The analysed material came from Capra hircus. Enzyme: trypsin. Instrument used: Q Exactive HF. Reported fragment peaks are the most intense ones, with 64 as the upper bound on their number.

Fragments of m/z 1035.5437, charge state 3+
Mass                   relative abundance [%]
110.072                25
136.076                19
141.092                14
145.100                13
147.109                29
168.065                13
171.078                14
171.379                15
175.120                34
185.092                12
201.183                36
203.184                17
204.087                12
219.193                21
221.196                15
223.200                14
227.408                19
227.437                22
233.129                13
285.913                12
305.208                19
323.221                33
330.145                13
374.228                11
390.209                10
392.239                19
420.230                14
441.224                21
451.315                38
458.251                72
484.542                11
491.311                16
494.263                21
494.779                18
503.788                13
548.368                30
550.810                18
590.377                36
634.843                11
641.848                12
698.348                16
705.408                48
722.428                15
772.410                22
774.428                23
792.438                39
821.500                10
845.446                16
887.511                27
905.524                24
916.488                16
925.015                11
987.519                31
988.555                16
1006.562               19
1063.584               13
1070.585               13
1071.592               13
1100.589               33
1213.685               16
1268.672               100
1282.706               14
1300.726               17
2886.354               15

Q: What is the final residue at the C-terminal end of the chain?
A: Arginine (R)

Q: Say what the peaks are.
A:
- y1, 175.12
- b1, 392.24
- y3-NH3, 441.22
- y3, 458.25
- b2, 491.31
- b3, 590.38
- y11++, 634.84
- b4, 705.41
- y6, 772.41
- b5-H2O, 774.43
- b5, 792.44
- b6-H2O, 887.51
- b6, 905.52
- b7-H2O, 988.56
- b7, 1006.56
- b8, 1063.58
- y9, 1070.59
- y9 M+1, 1071.59
- y11, 1268.67

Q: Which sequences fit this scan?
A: (itraq8)-SVVN(deam)SITGSSNVGDTLPTGQLSNIPWR - very strong

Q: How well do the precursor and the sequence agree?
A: m/z (calc) = 1035.5437; error = 0.0 ppm.